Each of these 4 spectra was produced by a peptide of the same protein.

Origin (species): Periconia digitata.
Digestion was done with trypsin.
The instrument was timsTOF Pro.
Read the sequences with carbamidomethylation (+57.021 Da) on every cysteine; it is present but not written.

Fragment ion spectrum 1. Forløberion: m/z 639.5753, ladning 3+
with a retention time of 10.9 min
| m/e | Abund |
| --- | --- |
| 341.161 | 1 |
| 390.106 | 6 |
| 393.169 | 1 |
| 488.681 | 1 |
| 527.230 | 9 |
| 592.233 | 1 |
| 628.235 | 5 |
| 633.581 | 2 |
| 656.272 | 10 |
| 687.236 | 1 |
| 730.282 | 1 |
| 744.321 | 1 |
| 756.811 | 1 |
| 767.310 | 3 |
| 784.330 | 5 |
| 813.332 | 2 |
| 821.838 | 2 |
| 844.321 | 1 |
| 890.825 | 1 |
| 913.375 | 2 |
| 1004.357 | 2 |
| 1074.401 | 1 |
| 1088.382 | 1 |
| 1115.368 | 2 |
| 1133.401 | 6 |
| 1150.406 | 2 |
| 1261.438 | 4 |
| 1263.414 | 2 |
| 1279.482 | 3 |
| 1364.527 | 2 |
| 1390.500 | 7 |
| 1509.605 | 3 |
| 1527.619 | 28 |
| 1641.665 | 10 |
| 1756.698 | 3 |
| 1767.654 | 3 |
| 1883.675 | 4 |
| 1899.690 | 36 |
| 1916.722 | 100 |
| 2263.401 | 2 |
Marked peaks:
* 390.106 = b3
* 527.230 = y5
* 633.581 = prec-H2O 3+
* 656.272 = y6
* 687.236 = b11-NH3 2+
* 730.282 = b6
* 767.310 = y7-NH3
* 784.330 = y7
* 844.321 = b7
* 913.375 = y8
* 1004.357 = b8
* 1115.368 = b9-H2O
* 1133.401 = b9
* 1261.438 = b10
* 1390.500 = b11
* 1509.605 = y13-H2O
* 1527.619 = y13
* 1641.665 = y14
* 1756.698 = y15
* 1916.722 = prec
Candidate: CDNPDKNCEQEGWAGH
Assignment confidence: confident
Alternative assignments: none in contention

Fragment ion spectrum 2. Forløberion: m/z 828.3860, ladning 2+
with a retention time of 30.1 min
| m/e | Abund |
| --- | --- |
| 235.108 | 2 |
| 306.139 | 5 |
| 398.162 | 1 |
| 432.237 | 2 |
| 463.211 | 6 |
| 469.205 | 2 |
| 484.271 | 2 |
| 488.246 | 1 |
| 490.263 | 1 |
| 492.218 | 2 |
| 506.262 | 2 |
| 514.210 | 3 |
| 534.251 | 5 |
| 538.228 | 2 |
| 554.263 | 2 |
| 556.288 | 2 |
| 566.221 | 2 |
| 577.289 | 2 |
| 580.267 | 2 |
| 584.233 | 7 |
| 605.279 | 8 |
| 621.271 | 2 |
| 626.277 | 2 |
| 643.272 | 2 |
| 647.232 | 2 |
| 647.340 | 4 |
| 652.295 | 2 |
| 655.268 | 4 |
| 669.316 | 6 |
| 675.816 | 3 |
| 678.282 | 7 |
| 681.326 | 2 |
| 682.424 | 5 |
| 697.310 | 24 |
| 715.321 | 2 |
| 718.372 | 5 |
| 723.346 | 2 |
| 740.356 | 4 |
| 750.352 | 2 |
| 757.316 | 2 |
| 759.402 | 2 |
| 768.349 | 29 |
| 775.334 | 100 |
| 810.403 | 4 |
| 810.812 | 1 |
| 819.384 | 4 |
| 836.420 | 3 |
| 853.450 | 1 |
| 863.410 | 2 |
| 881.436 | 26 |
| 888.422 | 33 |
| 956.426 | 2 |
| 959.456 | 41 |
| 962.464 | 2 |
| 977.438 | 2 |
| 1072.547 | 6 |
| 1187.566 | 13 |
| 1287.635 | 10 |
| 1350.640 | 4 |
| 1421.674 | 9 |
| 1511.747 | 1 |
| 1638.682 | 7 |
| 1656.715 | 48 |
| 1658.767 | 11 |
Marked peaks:
* 235.108 = b2
* 306.139 = b3
* 469.205 = b4
* 492.218 = y5
* 566.221 = b5-H2O
* 584.233 = b5
* 621.271 = y6
* 669.316 = a6
* 675.816 = y13 2+
* 678.282 = y7
* 697.310 = b6
* 740.356 = a7
* 750.352 = b7-H2O
* 757.316 = y8-H2O
* 768.349 = b7
* 775.334 = y8
* 819.384 = prec-H2O 2+
* 863.410 = b8-H2O
* 881.436 = b8
* 888.422 = y9
* 959.456 = y10
* 1072.547 = y11
* 1187.566 = y12
* 1350.640 = y13
* 1421.674 = y14
Candidate: AYAYDIALPGEGCAGK
Assignment confidence: confident
Alternative assignments: none in contention

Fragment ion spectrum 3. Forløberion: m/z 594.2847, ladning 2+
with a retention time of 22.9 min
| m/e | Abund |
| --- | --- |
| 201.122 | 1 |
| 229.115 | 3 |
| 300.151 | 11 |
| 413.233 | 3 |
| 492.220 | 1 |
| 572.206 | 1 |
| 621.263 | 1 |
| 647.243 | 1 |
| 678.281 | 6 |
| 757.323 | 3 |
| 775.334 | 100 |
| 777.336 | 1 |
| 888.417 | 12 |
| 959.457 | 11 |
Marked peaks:
* 201.122 = a2
* 229.115 = b2
* 300.151 = b3
* 413.233 = b4
* 492.220 = y5
* 572.206 = internal PGEGCA
* 621.263 = y6
* 678.281 = y7
* 757.323 = y8-H2O
* 775.334 = y8
* 888.417 = y9
* 959.457 = y10
Candidate: DIALPGEGCAGK
Assignment confidence: confident
Alternative assignments: none in contention

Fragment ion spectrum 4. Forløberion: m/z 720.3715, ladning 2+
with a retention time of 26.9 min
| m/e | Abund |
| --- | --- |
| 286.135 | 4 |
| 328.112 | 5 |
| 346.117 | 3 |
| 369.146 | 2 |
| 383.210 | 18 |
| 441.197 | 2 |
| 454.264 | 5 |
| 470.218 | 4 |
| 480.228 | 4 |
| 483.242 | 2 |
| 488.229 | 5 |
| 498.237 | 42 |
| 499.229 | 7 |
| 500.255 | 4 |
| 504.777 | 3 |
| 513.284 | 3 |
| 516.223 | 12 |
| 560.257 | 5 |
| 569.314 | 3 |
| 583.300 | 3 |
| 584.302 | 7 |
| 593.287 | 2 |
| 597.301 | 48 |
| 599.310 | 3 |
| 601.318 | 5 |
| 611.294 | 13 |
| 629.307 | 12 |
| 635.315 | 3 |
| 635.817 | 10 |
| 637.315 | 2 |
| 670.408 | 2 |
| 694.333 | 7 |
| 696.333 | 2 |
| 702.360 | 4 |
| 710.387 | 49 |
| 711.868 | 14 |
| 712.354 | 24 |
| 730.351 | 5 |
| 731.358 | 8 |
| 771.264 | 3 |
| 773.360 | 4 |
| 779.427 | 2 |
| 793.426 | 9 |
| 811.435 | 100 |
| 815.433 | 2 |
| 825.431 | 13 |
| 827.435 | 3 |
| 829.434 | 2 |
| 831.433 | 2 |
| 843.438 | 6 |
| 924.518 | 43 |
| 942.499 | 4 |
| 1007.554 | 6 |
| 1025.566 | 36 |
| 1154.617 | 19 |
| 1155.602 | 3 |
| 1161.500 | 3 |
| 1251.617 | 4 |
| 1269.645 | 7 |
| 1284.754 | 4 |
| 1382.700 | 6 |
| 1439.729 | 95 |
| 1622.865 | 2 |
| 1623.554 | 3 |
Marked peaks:
* 286.135 = b3
* 383.210 = y3
* 480.228 = y4-H2O
* 488.229 = a5
* 498.237 = y4
* 504.777 = y9-NH3 2+
* 513.284 = y9 2+
* 516.223 = b5
* 597.301 = y5
* 611.294 = b6-H2O
* 629.307 = b6
* 635.315 = y11 2+
* 702.360 = a7
* 710.387 = y6
* 711.868 = prec-NH3 2+
* 712.354 = b7-H2O
* 730.351 = b7
* 793.426 = y7-H2O
* 811.435 = y7
* 825.431 = b8-H2O
* 843.438 = b8
* 924.518 = y8
* 942.499 = b9
* 1007.554 = y9-H2O
* 1025.566 = y9
* 1154.617 = y10
* 1251.617 = y11-H2O
* 1269.645 = y11
* 1382.700 = y12
* 1439.729 = prec
Candidate: GLDETLTLVN[+0.9840]HAR
Assignment confidence: confident
Alternative assignments: none in contention

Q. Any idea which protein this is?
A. Putative peptidase domain-containing protein (PDIGIT_LOCUS2863, A0A9W4U5V0).

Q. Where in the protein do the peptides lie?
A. GLDETLTLVNHAR (70-82), CDNPDKNCEQEGWAGH (126-141), AYAYDIALPGEGCAGK (237-252), DIALPGEGCAGK (241-252).

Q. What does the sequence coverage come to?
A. Coverage by residue: 45 of 310 (15%).